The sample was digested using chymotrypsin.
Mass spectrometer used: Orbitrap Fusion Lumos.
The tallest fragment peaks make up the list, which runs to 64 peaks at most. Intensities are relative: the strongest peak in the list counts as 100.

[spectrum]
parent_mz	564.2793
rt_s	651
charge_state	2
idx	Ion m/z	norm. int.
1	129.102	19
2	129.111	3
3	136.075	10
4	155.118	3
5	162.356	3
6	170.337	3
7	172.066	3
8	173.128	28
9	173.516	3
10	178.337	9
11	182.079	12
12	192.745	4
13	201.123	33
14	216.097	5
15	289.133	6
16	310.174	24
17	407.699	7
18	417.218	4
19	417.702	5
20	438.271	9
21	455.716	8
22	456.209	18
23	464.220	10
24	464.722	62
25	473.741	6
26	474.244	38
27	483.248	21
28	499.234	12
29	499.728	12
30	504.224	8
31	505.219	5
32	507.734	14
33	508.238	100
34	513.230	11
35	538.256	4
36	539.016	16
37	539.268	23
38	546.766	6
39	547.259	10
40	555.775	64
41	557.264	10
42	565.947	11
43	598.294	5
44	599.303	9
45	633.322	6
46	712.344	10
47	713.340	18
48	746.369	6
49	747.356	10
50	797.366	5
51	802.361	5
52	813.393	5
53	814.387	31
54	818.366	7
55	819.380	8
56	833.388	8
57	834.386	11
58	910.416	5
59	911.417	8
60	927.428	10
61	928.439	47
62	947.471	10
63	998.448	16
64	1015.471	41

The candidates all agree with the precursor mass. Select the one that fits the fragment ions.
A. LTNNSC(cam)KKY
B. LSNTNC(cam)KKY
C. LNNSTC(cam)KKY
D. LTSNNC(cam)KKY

Choice B (LSNTNC(cam)KKY).

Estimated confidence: confident
Fragment matches: 182.079 [y1], 310.174 [y2], 438.271 [y3], 598.294 [y4], 712.344 [y5], 813.393 [y6], 927.428 [y7], 464.220 [y7++], 507.734 [y8++], 201.123 [b2], 473.741 [b8++], 910.416 [y7-NH3], 513.230 [b5-NH3], 173.128 [a2], 504.224 [TNC(cam)K internal], 136.075 [Imm-Y]